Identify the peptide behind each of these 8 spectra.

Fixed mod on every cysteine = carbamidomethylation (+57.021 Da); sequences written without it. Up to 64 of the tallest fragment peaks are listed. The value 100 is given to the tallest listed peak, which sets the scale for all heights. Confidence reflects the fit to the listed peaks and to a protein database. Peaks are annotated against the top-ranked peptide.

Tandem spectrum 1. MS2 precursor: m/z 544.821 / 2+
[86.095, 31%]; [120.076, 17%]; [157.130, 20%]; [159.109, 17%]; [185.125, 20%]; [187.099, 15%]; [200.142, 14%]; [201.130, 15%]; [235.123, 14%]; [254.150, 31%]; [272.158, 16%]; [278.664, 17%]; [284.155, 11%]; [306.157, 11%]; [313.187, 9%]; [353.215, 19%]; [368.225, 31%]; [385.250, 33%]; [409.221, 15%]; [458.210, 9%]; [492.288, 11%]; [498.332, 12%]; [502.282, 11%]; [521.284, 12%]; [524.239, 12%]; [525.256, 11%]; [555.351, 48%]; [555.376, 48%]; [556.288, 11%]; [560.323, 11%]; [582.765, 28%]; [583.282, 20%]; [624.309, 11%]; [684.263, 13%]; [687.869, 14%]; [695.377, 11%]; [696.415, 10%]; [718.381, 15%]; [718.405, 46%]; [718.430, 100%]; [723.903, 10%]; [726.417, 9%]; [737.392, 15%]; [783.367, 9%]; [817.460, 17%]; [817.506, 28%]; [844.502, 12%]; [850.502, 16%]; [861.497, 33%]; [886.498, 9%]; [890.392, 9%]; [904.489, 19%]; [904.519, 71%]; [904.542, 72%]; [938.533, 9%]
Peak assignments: 385.250 is y3 +PIR, 498.332 is y4 +L, 555.351 is y5 +G, 718.430 is y6 +Y, 817.506 is y7 +V, 904.519 is y8 +S, 185.125 is b2 +AL, 272.158 is b3 +S, 368.225 is y3-NH3, 886.498 is y8-H2O, 254.150 is b3-H2O, 353.215 is b4-H2O, 157.130 is a2, 86.095 is Imm-L/I
Ranking:
#1 ALSVYGLPIR: very strong, 99%

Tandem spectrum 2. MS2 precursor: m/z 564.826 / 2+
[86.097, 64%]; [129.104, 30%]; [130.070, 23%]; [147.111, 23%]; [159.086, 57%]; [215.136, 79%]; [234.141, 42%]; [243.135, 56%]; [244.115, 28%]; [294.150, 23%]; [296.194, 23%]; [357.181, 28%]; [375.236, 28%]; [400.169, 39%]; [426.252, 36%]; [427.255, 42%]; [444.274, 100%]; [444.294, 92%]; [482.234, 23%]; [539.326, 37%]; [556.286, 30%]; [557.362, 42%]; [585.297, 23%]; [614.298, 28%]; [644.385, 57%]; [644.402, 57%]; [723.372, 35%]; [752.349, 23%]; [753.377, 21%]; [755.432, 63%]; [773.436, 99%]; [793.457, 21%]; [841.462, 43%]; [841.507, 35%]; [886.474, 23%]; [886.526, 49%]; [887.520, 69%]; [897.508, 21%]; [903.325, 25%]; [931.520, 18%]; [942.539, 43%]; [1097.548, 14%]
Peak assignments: 147.111 is y1 +K, 234.141 is y2 +S, 444.274 is y4 +PL, 557.362 is y5 +L, 644.402 is y6 +S, 773.436 is y7 +E, 886.526 is y8 +L, 243.135 is b2 +EL, 427.255 is y4-NH3, 755.432 is y7-H2O, 215.136 is a2, 86.097 is Imm-L/I
Ranking:
#1 ELLESLPLSK: very strong, 99%

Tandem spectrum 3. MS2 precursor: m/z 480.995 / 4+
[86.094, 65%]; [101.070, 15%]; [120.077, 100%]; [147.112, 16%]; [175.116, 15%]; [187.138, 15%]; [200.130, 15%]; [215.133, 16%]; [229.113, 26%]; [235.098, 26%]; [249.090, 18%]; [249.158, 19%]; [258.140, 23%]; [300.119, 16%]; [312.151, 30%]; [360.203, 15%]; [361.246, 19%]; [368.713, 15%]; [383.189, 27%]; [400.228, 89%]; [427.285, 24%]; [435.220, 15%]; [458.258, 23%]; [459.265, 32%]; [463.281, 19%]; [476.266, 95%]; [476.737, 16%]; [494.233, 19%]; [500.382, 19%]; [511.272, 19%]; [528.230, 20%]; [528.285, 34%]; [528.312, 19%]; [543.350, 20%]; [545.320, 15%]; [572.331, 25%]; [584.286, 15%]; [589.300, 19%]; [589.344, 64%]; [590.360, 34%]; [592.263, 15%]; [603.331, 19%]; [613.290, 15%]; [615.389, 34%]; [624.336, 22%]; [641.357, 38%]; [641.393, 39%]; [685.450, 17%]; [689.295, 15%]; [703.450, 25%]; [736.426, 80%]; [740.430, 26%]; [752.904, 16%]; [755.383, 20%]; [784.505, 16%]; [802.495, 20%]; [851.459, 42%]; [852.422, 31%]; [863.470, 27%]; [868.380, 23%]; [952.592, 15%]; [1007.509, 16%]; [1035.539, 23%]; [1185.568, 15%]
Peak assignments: 147.112 is y1 +K, 361.246 is y3 +TI, 476.266 is y4 +D, 589.344 is y5 +L, 736.426 is y6 +F, 368.713 is y6++, 851.459 is y7 +D, 494.233 is b4, 1185.568 is b10, 458.258 is y4-H2O, 572.331 is y5-NH3, 360.203 is y6-NH3++, 1035.539 is y9-H2O, 312.151 is b5-H2O++, 584.286 is b10-H2O++, 476.737 is precursor-NH3++++, 86.094 is Imm-L/I
Ranking:
#1 LNEHFLNTTDFLDTIK: strong, 90%

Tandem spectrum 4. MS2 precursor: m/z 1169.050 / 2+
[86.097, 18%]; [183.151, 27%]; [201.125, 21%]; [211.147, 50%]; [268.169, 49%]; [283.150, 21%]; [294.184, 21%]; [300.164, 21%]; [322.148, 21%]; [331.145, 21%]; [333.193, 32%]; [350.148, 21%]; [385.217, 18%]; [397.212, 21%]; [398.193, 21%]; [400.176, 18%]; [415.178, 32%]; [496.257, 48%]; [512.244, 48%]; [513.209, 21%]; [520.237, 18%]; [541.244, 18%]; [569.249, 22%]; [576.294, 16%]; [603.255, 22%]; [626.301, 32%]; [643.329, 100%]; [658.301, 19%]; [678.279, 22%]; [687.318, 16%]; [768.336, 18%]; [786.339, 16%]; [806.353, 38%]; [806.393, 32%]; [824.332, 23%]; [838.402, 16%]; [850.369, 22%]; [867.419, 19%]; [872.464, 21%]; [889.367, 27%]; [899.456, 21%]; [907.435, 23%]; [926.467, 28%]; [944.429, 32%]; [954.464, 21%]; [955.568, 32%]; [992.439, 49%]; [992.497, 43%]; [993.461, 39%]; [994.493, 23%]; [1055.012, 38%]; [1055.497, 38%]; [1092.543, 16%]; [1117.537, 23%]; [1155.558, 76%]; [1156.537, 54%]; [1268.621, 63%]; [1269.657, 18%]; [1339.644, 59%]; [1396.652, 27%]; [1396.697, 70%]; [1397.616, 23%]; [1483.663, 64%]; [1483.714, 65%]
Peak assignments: 333.193 is y3 +GTR, 496.257 is y4 +Y, 643.329 is y5 +F, 806.393 is y6 +Y, 1155.558 is y8 +YW, 1268.621 is y9 +L, 1339.644 is y10 +A, 1396.652 is y11 +G, 1483.714 is y12 +S, 1055.012 is y18++, 626.301 is y5-NH3, 201.125 is a2, 268.169 is PLG internal, 397.212 is EPLG internal, 512.244 is PLGED internal, 86.097 is Imm-L/I
Ranking:
#1 VEPLGEDNSGALYWYFYGTR: strong, 90%

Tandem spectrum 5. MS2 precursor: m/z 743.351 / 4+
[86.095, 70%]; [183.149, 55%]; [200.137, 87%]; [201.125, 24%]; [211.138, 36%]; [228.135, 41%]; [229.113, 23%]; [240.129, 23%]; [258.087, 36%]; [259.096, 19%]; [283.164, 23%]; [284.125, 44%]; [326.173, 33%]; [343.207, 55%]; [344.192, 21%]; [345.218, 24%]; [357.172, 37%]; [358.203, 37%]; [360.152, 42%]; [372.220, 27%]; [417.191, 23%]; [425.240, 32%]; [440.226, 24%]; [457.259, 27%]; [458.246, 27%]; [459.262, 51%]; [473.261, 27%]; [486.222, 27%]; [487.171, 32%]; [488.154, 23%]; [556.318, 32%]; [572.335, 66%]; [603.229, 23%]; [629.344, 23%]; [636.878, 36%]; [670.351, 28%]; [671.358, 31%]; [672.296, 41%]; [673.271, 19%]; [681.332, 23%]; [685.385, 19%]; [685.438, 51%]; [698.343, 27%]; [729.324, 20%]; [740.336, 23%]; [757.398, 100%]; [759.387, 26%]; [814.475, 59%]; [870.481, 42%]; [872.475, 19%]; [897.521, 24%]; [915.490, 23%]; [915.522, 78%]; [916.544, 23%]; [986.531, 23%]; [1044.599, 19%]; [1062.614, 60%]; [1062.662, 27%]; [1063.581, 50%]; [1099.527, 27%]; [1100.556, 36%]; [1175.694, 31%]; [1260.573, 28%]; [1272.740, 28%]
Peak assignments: 343.207 is y3 +PAR, 457.259 is y4 +N, 556.318 is y5 +V, 670.351 is y6 +N, 757.398 is y7 +S, 870.481 is y8 +L, 1099.527 is y10 +ND, 228.135 is b2 +NI, 357.172 is b3 +E, 486.222 is b4 +E, 672.296 is b5 +W, 729.324 is b6 +G, 440.226 is y4-NH3, 200.137 is a2, 360.152 is PFD internal, 86.095 is Imm-L/I
Ranking:
#1 NIEEWGPFDLVIGGSPCNDLSNVNPAR: strong, 90%

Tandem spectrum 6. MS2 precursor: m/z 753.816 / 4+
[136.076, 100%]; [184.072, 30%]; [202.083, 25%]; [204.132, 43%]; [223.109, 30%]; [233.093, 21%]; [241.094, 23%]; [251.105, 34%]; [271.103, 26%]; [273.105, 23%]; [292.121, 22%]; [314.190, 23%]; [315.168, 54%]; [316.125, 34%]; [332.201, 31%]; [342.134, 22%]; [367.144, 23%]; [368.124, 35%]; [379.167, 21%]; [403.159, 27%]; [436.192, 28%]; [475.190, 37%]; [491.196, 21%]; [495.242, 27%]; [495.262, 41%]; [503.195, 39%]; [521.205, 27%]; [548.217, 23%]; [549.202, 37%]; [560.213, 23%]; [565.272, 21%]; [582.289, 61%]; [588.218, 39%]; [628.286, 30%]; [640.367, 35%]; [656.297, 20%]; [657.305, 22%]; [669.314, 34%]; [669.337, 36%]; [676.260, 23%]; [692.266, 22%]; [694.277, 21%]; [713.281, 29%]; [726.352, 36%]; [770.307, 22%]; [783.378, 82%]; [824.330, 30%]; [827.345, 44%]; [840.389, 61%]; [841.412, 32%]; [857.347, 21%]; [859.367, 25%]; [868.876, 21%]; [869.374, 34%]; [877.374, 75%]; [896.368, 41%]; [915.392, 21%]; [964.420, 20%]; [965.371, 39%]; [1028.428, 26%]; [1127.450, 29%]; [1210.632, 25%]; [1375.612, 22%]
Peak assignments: 204.132 is y2 +GK, 332.201 is y3 +Q, 495.262 is y4 +Y, 582.289 is y5 +S, 669.314 is y6 +S, 726.352 is y7 +G, 783.378 is y8 +G, 840.389 is y9 +G, 1375.612 is y16, 877.374 is y20++, 202.083 is b3 +SGG, 316.125 is b4 +N, 403.159 is b5 +S, 824.330 is b10, 315.168 is y3-NH3, 565.272 is y5-NH3, 868.876 is y20-NH3++, 184.072 is b3-H2O, 548.217 is b6-H2O, 549.202 is b6-NH3, 692.266 is b8-H2O, 965.371 is b12-NH3, 1127.450 is b13-H2O, 223.109 is SY-CO internal, 233.093 is SY-H2O internal, 251.105 is SY internal, 379.167 is SYQ internal, 136.076 is Imm-Y, 869.374 is y20-NH3++ iso1
Ranking:
#1 SGGNSYGSGGASYNPGSHGGYGGGSGGGSSYQGK: strong, 90%

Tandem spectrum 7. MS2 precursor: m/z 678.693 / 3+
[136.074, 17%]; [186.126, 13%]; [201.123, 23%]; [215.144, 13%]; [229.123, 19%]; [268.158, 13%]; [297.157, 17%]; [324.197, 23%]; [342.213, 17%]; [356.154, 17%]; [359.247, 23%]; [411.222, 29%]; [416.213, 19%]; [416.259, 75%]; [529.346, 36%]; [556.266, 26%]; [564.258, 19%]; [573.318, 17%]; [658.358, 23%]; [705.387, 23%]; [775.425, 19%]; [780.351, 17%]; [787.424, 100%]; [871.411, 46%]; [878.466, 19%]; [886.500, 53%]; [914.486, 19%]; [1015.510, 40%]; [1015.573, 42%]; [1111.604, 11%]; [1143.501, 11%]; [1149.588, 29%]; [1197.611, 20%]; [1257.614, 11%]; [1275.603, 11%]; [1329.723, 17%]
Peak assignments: 359.247 is y3 +LAR, 416.259 is y4 +G, 529.346 is y5 +L, 787.424 is y7 +EE, 886.500 is y8 +V, 1329.723 is y12, 705.387 is b6, 342.213 is y3-NH3, 1111.604 is y10-NH3, 324.197 is b3-H2O, 411.222 is b4-H2O, 201.123 is a2, 136.074 is Imm-Y
Ranking:
#1 EVLSYLNSLEVEELGLAR: strong, 90%

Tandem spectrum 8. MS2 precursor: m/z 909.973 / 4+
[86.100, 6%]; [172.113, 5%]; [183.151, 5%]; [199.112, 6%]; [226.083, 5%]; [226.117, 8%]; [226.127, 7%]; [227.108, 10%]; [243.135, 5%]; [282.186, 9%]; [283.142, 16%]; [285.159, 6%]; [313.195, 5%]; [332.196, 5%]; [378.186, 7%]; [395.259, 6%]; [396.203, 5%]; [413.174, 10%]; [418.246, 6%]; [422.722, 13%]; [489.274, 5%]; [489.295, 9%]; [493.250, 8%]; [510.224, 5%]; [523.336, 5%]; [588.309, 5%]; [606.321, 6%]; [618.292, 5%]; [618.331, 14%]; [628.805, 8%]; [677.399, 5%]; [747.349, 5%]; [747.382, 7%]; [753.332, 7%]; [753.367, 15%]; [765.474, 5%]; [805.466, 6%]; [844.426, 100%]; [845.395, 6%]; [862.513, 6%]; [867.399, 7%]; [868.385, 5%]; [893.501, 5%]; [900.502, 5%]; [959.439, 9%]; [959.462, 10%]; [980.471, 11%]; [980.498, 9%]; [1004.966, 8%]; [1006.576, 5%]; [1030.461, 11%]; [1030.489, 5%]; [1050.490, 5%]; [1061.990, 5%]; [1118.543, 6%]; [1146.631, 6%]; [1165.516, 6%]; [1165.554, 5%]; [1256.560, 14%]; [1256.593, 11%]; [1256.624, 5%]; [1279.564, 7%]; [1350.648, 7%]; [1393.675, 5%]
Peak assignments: 418.246 is y4, 489.274 is y5 +A, 618.331 is y6 +E, 747.349 is y7 +E, 844.426 is y8 +P, 959.439 is y9 +D, 1030.489 is y10 +A, 1256.560 is y12 +PE, 1004.966 is y19++, 1061.990 is y20++ +N, 1118.543 is y21++ +L, 493.250 is b5, 606.321 is b6 +L, 588.309 is b6-H2O, 900.502 is b9-H2O, 283.142 is GPQ internal, 510.224 is PEADP internal
Ranking:
#1 (ac)-AGPQPLALQLEQLLNPRPSEADPEADPEEATAAR: strong, 90%

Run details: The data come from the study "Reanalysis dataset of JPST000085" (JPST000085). Source organism: Homo sapiens. Deep single-shot proteome profiling of a human induced pluripotent stem cell line using a two-meter monolithic silica C18 capillary column without prefractionation. There are no experimental groups; runs appear to be repeated analyses of three samples. iPSC (585A1) protein digest analysed without prefractionation on a 2-m monolithic silica C18 capillary column, TripleTOF 5600; searched with ProteinPilot, X!Tandem and Comet against UniProt/Swiss-Prot human, 1% FDR. The proteins had been digested by trypsin. Acquisition instrument: TripleTOF 5600.